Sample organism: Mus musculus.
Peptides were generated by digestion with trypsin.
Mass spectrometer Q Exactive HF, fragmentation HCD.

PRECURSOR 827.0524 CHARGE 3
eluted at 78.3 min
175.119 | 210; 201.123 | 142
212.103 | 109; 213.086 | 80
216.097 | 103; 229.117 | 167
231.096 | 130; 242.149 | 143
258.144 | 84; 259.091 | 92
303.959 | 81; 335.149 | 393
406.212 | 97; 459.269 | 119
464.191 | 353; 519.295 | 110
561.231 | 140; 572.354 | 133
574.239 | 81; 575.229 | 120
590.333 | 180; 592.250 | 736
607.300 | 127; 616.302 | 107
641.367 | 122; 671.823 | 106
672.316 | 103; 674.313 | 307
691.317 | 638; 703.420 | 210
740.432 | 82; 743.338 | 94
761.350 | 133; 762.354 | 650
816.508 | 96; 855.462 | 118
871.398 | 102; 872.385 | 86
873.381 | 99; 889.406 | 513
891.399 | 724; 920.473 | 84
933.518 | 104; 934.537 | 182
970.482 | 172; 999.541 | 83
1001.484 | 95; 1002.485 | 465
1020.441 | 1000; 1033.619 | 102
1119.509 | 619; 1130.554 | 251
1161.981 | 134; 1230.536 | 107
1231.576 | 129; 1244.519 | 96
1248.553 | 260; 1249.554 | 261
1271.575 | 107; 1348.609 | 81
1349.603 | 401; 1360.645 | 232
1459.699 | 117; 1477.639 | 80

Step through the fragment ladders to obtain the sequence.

From precursor m/z 827.0524 and charge 3+, the neutral mass comes to 2478.135 Da.

y ladder, read from the C-terminal end, beginning with water plus a proton (19.018):
y1 175.119: +156.101 = R
y2 335.149: +160.030 = C(+57.02)
y3 464.191: +129.042 = E
y4 592.250: +128.059 = Q
y5 691.317: +99.067 = V
y6 762.354: +71.037 = A
y7 891.399: +129.045 = E
y8 1020.441: +129.042 = E
y9 1119.509: +99.068 = V
y10 1248.553: +129.044 = E
y11 1349.603: +101.050 = T
From the last y ion to the intact peptide (MH+): 1129.54 = a gap of unknown composition

Beginning at a proton (1.007), read the b ions from the N-terminus:
b(n) 561.231: +560.224 = a gap of unknown composition
b(n) 674.313: +113.082 = L/I
b(n) 761.350: +87.037 = S
b(n) 889.406: +128.056 = Q
b(n) 1002.485: +113.079 = L/I
b(n) 1130.554: +128.069 = Q
b(n) 1360.645: +230.091 = possibly E + T, or M + V (order not shown)
b(n) 1459.699: +99.054 = V

The steps fix [560.224]LSQLQTEVEEAVQEC[Carbamidomethyl]R, where a mass stands for residues that they leave open. Read L as L or I.

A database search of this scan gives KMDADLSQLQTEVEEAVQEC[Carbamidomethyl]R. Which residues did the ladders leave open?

560.224 Da is KMDAD, whose residues add up to 560.226.
The peptide's calculated mass is 2478.137 Da.

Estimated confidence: 99%
Labelled peaks: 175.119 -> y1 | 335.149 -> y2 | 464.191 -> y3 | 592.250 -> y4 | 691.317 -> y5 | 762.354 -> y6 | 891.399 -> y7 | 1020.441 -> y8 | 1119.509 -> y9 | 1248.553 -> y10 | 1349.603 -> y11 | 561.231 -> b5 | 674.313 -> b6 | 761.350 -> b7 | 889.406 -> b8 | 1002.485 -> b9 | 1130.554 -> b10 | 616.302 -> b11^2 | 1360.645 -> b12 | 1459.699 -> b13 | 574.239 -> y4-18 | 575.229 -> y4-17 | 873.381 -> y7-18 | 1230.536 -> y10-18 | 743.338 -> b7-18 | 871.398 -> b8-18 | 872.385 -> b8-17 | 607.300 -> b11-18^2 | 671.823 -> b12-18^2 | 672.316 -> b12-17^2 | 201.123 -> int. LS | 213.086 -> int. TE-18 | 216.097 -> int. SQ | 229.117 -> int. DL | 231.096 -> int. TE | 242.149 -> int. QL | 259.091 -> int. EE | 1249.554 -> y10+i